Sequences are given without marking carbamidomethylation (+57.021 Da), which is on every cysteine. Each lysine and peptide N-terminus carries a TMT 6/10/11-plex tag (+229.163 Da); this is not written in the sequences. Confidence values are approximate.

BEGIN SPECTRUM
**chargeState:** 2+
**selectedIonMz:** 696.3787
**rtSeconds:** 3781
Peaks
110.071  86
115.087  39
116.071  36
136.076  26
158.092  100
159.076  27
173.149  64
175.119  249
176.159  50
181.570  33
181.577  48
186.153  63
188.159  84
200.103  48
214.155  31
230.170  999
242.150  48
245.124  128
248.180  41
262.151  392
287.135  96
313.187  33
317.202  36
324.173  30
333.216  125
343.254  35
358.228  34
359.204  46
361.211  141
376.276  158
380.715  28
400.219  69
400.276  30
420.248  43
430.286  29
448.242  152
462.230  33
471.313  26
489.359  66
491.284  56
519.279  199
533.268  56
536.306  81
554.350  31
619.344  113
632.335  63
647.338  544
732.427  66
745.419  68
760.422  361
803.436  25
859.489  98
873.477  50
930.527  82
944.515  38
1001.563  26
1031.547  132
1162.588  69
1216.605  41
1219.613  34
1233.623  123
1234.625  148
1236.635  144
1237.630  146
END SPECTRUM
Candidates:
* MSAQLVAAESR (confidence 99%)
Chemical formula: C55[13C]4H103N16[15N]O19S
Monoisotopic mass: 1390.7441 Da
Intensity explained: 71%
Bonds covered: 10 of 10
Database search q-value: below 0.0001
Protein's organism: Mus musculus
Peaks accounted for:
  158.092 y1-NH3
  159.076 int. SA
  175.119 y1
  200.103 int. AQ
  214.155 int. QL-CO
  230.170 intact tag
  242.150 int. QL
  245.124 y2-NH3
  262.151 y2
  287.135 int. SAQ
  313.187 int. AQL
  333.216 a1
  361.211 b1
  400.219 int. SAQL
  420.248 a2
  448.242 b2
  462.230 y4
  491.284 a3
  519.279 b3
  533.268 y5
  619.344 a4
  632.335 y6
  647.338 b4
  732.427 a5
  745.419 y7
  760.422 b5
  859.489 b6
  873.477 y8
  930.527 b7
  944.515 y9
  1001.563 b8
  1031.547 y10

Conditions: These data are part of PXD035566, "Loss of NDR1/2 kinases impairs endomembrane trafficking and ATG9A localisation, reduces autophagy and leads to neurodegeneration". Organism: Mus musculus. Experimental condition: strain: C57BL/6J background; material: hippocampus; time: postnatal day 20; extract: total proteome (phospho-enrichment flow-through), high-pH reversed-phase fraction; tmt mix: 5 control and 5 Ndr1/2 double knockout hippocampi; fraction: high-pH fraction 4. Enzyme used for proteolysis: trypsin. Instrument: Orbitrap Eclipse, HCD.